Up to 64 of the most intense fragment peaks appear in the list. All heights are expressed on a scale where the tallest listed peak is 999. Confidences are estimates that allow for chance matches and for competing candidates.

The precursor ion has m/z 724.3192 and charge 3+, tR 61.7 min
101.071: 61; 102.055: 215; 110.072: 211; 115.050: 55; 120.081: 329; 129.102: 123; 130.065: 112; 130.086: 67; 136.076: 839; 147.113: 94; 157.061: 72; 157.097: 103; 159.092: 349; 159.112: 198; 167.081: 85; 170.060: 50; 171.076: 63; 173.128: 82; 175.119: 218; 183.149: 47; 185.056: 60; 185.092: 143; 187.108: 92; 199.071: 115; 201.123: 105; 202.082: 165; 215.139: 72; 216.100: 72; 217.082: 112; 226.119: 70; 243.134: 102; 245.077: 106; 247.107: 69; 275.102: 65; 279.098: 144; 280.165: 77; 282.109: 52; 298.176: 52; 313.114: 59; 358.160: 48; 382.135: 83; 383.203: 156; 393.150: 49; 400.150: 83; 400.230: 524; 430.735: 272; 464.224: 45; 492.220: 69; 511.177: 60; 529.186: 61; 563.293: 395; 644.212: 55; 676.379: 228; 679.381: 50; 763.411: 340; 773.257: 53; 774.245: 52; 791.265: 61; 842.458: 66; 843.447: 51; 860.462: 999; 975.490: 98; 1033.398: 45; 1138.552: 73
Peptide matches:
- ESNSEDELEYDPSLYPQR (prob. 99%)
Precursor error: +0.9 ppm | Intensity explained: 72% | Bonds covered: 10 of 17 | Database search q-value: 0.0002 | Measured neutral mass: 2169.936 Da
Ions assigned:
- immonium Q, 101.071
- a1+, 102.055
- immonium Y, 136.076
- internal-PS-CO, 157.097
- internal-PS-H2O, 167.081
- internal-SL-CO, 173.128
- y1+, 175.119
- internal-PS, 185.092
- b2-H2O+, 199.071
- internal-SL, 201.123
- internal-SN, 202.082
- internal-EL-CO, 215.139
- b2+, 217.082
- internal-PQ, 226.119
- internal-EL, 243.134
- internal-ED, 245.077
- internal-YD, 279.098
- internal-PSL-H2O, 280.165
- internal-PSL, 298.176
- b3-H2O+, 313.114
- internal-DEL, 358.160
- y3-NH3+, 383.203
- b4-H2O+, 400.150
- y3+, 400.230
- y7++, 430.735
- b5-H2O+, 529.186
- y4+, 563.293
- b6-H2O+, 644.212
- y5+, 676.379
- y6+, 763.411
- b7-H2O+, 773.257
- b7-NH3+, 774.245
- b7+, 791.265
- y7-H2O+, 842.458
- y7+, 860.462
- y8+, 975.490
- b9+, 1033.398
- y9+, 1138.552

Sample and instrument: The sample material stems from Drosophila melanogaster. Enzymatic digestion was performed using trypsin. Acquired on Q Exactive with HCD.